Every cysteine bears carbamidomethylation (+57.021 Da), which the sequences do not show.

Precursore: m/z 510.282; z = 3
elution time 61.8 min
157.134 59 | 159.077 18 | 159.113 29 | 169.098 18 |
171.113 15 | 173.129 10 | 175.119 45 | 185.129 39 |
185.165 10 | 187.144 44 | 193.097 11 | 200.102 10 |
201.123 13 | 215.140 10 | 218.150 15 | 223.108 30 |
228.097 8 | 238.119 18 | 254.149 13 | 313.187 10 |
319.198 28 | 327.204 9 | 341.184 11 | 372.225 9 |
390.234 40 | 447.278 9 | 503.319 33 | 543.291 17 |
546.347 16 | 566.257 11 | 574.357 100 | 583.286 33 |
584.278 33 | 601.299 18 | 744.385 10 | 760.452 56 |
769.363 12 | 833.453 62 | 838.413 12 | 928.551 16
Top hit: SGTLGNAPASVAIATAK
Estimated probability: 90%
Modifications: none; Formula: C65H113N19O23; Calculated monoisotopic mass: 1527.8257 Da; Share of listed intensity explained: 62%; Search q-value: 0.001; Measured neutral mass: 1527.824 Da; Order taken from the database: S1-A7, P8-A9, S10-V11, A16-K17
Explained peaks:
574.357  y6
157.134  int(AI-CO)
760.452  y8
187.144  int(TL-CO)
390.234  y4
185.129  int(AI)
503.319  y5
583.286  b7-H2O
319.198  y3
159.077  int(GT)
601.299  b7
169.098  int(AP)
928.551  y10
171.113  int(LG)
218.150  y2
201.123  y2-NH3
838.413  b10-H2O
341.184  b4-H2O
215.140  int(TL)
372.225  y4-H2O
228.097  b3-H2O

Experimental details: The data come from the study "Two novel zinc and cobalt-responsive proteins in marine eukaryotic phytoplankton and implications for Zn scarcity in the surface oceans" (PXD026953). Proteolytic enzyme: trypsin. Recorded on Q Exactive.